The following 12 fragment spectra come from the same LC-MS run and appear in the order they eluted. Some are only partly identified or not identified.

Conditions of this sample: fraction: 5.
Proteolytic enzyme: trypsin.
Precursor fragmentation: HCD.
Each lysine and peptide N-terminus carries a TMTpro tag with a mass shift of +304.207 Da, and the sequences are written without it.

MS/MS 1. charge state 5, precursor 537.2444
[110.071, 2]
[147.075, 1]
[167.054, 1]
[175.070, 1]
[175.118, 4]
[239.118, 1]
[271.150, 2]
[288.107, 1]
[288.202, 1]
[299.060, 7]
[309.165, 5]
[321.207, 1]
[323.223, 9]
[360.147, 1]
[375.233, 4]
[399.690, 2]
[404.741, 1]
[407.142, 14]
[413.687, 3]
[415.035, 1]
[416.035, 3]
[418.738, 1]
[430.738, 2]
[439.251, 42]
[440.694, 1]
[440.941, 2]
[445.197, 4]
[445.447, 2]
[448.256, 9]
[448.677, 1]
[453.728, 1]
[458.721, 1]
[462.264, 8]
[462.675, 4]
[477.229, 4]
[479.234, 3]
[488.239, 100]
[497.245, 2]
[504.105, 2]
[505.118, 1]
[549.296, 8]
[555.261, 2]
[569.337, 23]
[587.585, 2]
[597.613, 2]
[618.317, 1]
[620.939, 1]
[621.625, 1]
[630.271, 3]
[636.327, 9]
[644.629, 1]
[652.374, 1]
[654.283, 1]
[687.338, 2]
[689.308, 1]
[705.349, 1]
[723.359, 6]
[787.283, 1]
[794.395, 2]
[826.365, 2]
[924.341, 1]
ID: NRHS[Phospho]PDHPGM[Oxidation]GSSQASSSSSLR, weak; or NRHSPDHPGM[Oxidation]GS[Phospho]SQASSSSSLR, very weak; or NRHSPDHPGM[Oxidation]GSS[Phospho]QASSSSSLR, very weak
These differ only in where the modification sits.
Neutral mass: 2681.186 Da
Assigned peaks, taking the likeliest candidate: 175.118: y1, 288.202: y2, 375.233: y3, 462.264: y4, 549.296: y5, 636.327: y6, 723.359: y7, 794.395: y8, 587.585: b13^3, 630.271: b14^3, 618.317: y6-18, 705.349: y7-18, 110.071: H immonium

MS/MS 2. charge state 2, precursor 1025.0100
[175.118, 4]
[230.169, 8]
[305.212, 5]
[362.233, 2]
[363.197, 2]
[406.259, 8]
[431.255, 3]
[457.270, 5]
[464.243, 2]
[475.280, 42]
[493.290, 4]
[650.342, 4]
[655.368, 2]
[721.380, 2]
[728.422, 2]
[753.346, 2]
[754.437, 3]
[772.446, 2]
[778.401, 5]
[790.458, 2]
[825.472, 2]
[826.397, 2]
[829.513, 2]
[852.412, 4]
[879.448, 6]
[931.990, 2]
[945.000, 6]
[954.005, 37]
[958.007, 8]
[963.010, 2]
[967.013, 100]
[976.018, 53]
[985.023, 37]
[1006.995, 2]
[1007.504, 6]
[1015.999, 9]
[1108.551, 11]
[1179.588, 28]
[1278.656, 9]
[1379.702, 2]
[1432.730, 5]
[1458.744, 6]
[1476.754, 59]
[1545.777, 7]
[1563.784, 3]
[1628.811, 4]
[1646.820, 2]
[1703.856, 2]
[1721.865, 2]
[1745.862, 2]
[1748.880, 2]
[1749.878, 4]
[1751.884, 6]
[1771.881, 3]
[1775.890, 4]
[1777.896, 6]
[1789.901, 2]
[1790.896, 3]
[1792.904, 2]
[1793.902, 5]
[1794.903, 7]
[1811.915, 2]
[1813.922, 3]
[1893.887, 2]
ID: TS[Phospho]PTVATQTGASVTSTR, very strong
Neutral mass: 2048.005 Da
Assigned peaks: 175.118: y1, 363.197: y3, 464.243: y4, 650.342: y6, 721.380: y7, 778.401: y8, 879.448: y9, 1007.504: y10, 1108.551: y11, 1179.588: y12, 1278.656: y13, 1379.702: y14, 1476.754: y15, 406.259: b1, 1458.744: y15-18, 1545.777: y16-98, 475.280: b2-98, 753.346: b4-18, 772.446: b5-98, 852.412: b5-18, 976.018: parent-98^2, 1015.999: parent-18^2, 305.212: intact tag

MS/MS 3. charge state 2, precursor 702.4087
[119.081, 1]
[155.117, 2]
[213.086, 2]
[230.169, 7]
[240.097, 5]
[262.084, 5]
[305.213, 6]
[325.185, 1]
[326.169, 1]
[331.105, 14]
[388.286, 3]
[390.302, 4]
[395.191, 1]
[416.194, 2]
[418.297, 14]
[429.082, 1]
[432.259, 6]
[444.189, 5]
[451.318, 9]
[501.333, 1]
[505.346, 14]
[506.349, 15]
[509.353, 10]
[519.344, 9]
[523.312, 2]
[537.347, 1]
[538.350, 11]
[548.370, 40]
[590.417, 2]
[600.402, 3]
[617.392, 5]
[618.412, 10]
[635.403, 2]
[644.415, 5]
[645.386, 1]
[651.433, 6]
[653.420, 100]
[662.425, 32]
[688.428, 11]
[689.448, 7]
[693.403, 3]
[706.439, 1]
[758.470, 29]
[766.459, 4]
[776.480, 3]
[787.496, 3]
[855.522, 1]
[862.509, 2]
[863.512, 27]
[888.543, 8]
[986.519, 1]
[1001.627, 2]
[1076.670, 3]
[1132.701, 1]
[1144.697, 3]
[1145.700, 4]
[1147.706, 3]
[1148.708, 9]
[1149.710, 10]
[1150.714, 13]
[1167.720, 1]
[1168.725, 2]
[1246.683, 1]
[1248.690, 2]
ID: LTVAS[Phospho]PK, very strong
Neutral mass: 1402.803 Da
Assigned peaks: 451.318: y1, 548.370: y2, 986.519: y6, 418.297: b1, 519.344: b2, 618.412: b3, 689.448: b4, 617.392: y3-98, 688.428: y4-98, 787.496: y5-98, 888.543: y6-98, 501.333: b2-18, 600.402: b3-18, 758.470: b5-98, 855.522: b6-98, 390.302: a1, 590.417: a3, 653.420: parent-98^2, 693.403: parent-18^2, 305.213: intact tag

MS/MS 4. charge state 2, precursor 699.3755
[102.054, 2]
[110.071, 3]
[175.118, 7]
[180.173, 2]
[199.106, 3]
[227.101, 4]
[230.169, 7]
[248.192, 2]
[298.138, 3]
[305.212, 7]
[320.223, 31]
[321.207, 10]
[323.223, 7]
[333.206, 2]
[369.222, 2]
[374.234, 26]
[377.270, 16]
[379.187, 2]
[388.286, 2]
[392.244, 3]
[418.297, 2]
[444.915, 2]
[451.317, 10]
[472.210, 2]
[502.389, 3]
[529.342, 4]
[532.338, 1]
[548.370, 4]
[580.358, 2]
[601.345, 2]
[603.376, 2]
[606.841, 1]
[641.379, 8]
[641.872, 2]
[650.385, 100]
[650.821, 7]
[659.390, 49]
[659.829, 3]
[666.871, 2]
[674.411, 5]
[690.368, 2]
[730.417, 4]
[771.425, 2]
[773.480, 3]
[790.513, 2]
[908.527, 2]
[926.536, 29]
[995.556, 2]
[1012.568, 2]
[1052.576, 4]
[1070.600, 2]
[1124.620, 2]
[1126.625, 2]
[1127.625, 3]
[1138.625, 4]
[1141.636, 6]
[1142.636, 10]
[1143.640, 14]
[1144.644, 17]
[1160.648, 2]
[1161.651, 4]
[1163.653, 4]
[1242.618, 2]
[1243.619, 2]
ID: S[Phospho]PVSNLQLR, moderate
Neutral mass: 1396.736 Da
Assigned peaks: 175.118: y1, 529.342: y4, 730.417: y6, 926.536: y8, 472.210: b1, 908.527: y8-18, 771.425: b5-98, 1012.568: b7-98, 650.385: parent-98^2, 690.368: parent-18^2, 305.212: intact tag

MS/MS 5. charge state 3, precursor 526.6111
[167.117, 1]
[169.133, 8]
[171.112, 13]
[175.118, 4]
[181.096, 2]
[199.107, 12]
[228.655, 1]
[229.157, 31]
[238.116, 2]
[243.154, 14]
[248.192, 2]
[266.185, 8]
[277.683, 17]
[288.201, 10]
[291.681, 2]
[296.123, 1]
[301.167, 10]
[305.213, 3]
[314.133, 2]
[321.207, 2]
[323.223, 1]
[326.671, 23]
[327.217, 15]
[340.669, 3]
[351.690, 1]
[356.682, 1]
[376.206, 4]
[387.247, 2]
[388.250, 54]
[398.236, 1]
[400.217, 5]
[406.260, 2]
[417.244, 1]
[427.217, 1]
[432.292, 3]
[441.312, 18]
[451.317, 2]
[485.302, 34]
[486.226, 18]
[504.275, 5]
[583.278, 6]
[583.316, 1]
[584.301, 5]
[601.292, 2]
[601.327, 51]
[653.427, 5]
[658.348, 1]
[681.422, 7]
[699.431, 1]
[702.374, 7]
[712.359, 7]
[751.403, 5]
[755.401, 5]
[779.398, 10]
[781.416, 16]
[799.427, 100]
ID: T[Phospho]PPVPTPSEIR, very strong
Neutral mass: 1576.811 Da
Assigned peaks: 175.118: y1, 288.201: y2, 417.244: y3, 504.275: y4, 601.327: y5, 301.167: y5^2, 702.374: y6, 351.690: y6^2, 799.427: y7, 400.217: y7^2, 486.226: b1, 583.278: b2, 779.398: b4, 583.316: y5-18, 584.301: y5-17, 781.416: y7-18, 485.302: b2-98, 681.422: b4-98, 751.403: a4, 171.112: int(PT-28), 181.096: int(PT-18), 199.107: int(PT), 296.123: int(PSE-18), 314.133: int(PSE), 427.217: int(PSEI), 305.213: intact tag

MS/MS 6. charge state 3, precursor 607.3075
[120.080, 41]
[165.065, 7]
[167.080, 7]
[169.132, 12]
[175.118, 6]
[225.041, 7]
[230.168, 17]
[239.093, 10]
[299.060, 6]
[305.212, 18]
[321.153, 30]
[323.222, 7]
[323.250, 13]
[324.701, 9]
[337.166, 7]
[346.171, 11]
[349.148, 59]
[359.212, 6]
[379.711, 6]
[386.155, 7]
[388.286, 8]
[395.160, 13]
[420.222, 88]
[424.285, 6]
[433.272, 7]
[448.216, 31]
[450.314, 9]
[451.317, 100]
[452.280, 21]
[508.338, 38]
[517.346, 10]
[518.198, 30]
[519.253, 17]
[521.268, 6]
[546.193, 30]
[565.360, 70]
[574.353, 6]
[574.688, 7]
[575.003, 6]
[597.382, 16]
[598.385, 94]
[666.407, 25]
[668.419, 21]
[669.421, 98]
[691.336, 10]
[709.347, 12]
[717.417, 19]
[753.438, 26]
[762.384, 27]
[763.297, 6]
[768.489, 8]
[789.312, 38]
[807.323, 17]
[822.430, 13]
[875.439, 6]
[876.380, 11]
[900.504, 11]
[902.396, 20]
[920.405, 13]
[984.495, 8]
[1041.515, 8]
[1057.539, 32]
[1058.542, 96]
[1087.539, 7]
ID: M[Oxidation]S[Phospho]STIFSTGGK, strong; or M[Oxidation]SS[Phospho]TIFSTGGK, very weak
These differ only in where the modification sits.
Neutral mass: 1818.901 Da
Assigned peaks, taking the likeliest candidate: 451.317: y1, 508.338: y2, 565.360: y3, 666.407: y4, 753.438: y5, 900.504: y6, 807.323: b4, 920.405: b5, 324.701: y4-18^2, 521.268: b2-98, 709.347: b4-98, 789.312: b4-18, 822.430: b5-98, 902.396: b5-18, 120.080: F immonium, 305.212: intact tag

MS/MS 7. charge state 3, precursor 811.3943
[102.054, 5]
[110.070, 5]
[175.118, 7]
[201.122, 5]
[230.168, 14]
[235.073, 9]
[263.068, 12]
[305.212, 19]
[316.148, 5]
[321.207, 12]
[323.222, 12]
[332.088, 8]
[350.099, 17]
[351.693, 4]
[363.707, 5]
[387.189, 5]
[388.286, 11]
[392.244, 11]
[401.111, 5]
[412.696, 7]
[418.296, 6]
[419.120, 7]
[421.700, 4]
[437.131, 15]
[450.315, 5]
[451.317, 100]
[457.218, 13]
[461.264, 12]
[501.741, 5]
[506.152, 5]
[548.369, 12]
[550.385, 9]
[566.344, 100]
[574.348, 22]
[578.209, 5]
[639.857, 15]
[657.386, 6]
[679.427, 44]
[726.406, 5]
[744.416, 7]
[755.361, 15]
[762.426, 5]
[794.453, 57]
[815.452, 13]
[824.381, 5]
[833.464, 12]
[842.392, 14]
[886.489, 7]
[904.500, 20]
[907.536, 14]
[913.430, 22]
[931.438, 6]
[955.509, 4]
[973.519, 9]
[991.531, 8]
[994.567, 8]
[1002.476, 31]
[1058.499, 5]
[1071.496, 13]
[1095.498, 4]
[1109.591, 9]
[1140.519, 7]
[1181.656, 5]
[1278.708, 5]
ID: SS[Phospho]ITSAASSM[Oxidation]DSLDIDK, strong
Neutral mass: 2431.161 Da
Assigned peaks: 451.317: y1, 566.344: y2, 679.427: y3, 794.453: y4, 907.536: y5, 994.567: y6, 1109.591: y7, 392.244: b1, 931.438: b6, 1002.476: b7, 461.264: b2-98, 574.348: b3-98, 755.361: b4-18, 762.426: b5-98, 842.392: b5-18, 833.464: b6-98, 913.430: b6-18, 904.500: b7-98, 991.531: b8-98, 1071.496: b8-18, 201.122: int(SL), 235.073: int(SM[Oxidation]), 263.068: int(M[Oxidation]D), 316.148: int(DSL), 332.088: int(SM[Oxidation]D-18), 350.099: int(SM[Oxidation]D), 437.131: int(SSM[Oxidation]D), 305.212: intact tag

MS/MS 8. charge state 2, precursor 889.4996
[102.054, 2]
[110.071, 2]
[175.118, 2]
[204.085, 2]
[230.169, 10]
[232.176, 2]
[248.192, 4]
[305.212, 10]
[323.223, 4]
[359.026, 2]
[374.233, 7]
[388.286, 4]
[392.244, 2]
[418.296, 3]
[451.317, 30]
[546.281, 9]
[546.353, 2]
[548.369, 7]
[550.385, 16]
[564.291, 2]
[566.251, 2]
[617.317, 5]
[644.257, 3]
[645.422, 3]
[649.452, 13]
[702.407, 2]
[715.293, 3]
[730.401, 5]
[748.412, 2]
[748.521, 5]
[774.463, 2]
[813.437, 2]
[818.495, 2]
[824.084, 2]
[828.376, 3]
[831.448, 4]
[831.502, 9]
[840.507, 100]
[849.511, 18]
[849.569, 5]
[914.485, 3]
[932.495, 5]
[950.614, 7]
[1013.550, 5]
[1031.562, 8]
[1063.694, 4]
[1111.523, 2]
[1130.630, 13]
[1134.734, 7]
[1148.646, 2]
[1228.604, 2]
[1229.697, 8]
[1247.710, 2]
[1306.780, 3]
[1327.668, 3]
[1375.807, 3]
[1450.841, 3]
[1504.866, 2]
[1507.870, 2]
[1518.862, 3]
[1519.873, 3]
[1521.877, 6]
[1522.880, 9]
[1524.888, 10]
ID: S[Phospho]GDALTTVVVK, very strong
Neutral mass: 1776.985 Da
Assigned peaks: 451.317: y1, 550.385: y2, 649.452: y3, 748.521: y4, 849.569: y5, 950.614: y6, 1063.694: y7, 1134.734: y8, 1306.780: y10, 644.257: b3, 715.293: b4, 828.376: b5, 1228.604: b9, 1327.668: b10, 546.281: b3-98, 617.317: b4-98, 730.401: b5-98, 831.448: b6-98, 932.495: b7-98, 1031.562: b8-98, 1111.523: b8-18, 1130.630: b9-98, 1229.697: b10-98, 840.507: parent-98^2, 305.212: intact tag

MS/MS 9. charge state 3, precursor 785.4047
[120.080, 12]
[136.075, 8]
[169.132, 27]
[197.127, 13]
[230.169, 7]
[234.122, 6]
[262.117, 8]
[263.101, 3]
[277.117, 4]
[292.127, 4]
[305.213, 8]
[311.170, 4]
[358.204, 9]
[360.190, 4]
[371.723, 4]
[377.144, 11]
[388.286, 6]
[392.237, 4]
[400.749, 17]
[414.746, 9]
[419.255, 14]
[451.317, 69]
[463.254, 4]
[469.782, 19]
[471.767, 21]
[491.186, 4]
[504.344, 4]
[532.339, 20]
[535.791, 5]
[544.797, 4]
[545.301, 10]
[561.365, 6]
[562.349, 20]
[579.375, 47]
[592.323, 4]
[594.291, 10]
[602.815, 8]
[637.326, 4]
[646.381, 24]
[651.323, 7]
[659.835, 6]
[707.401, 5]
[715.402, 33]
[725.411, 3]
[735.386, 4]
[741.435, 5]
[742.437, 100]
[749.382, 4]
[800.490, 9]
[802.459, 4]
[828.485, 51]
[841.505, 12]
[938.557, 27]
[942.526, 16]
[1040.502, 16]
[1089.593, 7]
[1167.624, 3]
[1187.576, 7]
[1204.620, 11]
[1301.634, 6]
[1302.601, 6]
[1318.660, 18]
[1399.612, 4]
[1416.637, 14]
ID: NINS[Phospho]INFDNPVYQK, very strong
Neutral mass: 2353.192 Da
Assigned peaks: 451.317: y1, 579.375: y2, 742.437: y3, 371.723: y3^2, 841.505: y4, 938.557: y5, 469.782: y5^2, 1167.624: y7, 419.255: b1, 532.339: b2, 646.381: b3, 1040.502: b6, 1187.576: b7, 1302.601: b8, 1416.637: b9, 561.365: y2-18, 562.349: y2-17, 725.411: y3-17, 715.402: b4-98, 828.485: b5-98, 942.526: b6-98, 1089.593: b7-98, 1204.620: b8-98, 1318.660: b9-98, 1399.612: b9-17, 504.344: a2, 169.132: int(PV-28), 197.127: int(PV), 234.122: int(NF-28), 262.117: int(NF), 263.101: int(FD), 292.127: int(YQ), 311.170: int(NPV), 360.190: int(PVY), 377.144: int(NFD), 491.186: int(NFDN), 120.080: F immonium, 136.075: Y immonium, 305.213: intact tag

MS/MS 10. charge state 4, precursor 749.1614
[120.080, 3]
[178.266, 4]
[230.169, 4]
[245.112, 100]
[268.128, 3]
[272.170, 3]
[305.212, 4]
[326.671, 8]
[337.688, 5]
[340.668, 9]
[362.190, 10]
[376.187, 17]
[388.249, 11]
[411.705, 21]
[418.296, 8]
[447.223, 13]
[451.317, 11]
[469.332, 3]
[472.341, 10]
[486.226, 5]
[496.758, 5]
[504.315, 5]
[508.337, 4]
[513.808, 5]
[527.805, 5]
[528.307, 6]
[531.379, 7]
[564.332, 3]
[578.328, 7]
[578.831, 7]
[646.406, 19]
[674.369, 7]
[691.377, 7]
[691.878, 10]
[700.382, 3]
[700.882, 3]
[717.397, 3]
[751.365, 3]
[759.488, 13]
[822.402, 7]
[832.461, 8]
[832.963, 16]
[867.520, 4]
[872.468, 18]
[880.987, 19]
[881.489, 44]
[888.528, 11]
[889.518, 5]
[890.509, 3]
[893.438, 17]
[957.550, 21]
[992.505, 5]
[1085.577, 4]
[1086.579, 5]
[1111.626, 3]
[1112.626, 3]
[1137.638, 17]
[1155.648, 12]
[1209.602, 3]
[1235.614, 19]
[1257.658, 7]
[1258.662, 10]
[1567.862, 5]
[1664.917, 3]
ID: T[Phospho]PPAAAVLGAPPPLVTAGGVPTPPAHPR, strong
Neutral mass: 2992.616 Da
Assigned peaks: 272.170: y2, 674.369: y6, 337.688: y6^2, 872.468: y8, 1085.577: y11, 1257.658: y13, 832.461: y17^2, 880.987: y18^2, 486.226: b1, 751.365: b4, 822.402: b5, 893.438: b6, 992.505: b7, 305.212: intact tag, 832.963: y17^2 iso1, 1086.579: y11 iso1, 1258.662: y13 iso1

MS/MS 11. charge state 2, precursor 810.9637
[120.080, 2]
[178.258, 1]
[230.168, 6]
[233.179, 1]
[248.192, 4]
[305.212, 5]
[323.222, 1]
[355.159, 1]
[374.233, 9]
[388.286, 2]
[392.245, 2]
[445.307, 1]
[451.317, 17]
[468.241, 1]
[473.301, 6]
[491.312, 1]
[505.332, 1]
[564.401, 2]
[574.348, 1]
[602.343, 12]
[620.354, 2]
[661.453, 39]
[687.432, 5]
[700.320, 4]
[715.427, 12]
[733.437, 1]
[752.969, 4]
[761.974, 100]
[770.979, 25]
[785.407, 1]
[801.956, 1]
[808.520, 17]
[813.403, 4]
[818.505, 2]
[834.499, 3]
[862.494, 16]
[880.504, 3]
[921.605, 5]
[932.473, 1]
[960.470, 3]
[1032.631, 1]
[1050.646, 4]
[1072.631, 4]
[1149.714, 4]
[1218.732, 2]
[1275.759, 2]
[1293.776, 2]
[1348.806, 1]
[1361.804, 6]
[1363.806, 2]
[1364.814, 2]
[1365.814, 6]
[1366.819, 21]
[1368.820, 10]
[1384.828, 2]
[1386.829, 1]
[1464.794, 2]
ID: S[Phospho]VEIFPLK, very strong
Neutral mass: 1619.913 Da
Assigned peaks: 451.317: y1, 564.401: y2, 661.453: y3, 808.520: y4, 921.605: y5, 1050.646: y6, 1149.714: y7, 700.320: b3, 813.403: b4, 960.470: b5, 1032.631: y6-18, 473.301: b2-98, 602.343: b3-98, 715.427: b4-98, 862.494: b5-98, 1072.631: b7-98, 785.407: a4, 932.473: a5, 761.974: parent-98^2, 801.956: parent-18^2, 120.080: F immonium, 305.212: intact tag

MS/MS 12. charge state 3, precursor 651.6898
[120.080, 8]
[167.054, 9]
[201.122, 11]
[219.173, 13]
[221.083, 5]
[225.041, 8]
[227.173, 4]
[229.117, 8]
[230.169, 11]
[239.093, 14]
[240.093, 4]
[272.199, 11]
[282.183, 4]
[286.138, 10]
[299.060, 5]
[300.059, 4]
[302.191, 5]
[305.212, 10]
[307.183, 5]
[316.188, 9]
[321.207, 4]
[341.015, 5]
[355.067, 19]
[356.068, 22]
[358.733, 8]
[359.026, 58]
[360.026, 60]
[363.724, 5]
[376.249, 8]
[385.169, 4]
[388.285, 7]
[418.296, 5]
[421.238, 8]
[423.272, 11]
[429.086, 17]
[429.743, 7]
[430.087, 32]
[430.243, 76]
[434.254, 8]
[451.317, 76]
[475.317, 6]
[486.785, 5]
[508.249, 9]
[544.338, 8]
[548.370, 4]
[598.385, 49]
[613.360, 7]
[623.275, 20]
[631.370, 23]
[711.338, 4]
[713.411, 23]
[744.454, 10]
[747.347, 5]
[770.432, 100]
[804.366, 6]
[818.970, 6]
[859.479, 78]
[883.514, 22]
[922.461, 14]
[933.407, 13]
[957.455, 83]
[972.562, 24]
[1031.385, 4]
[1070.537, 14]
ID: AVS[Phospho]SLDILGDFK, strong; or AVSS[Phospho]LDILGDFK, very weak
These differ only in where the modification sits.
Neutral mass: 1952.048 Da
Assigned peaks, taking the likeliest candidate: 451.317: y1, 598.385: y2, 713.411: y3, 770.432: y4, 883.514: y5, 376.249: b1, 475.317: b2, 957.455: b6, 1070.537: b7, 544.338: b3-98, 631.370: b4-98, 711.338: b4-18, 744.454: b5-98, 859.479: b6-98, 972.562: b7-98, 201.122: int(SL), 227.173: int(IL), 229.117: int(LD), 286.138: int(LGD), 120.080: F immonium, 305.212: intact tag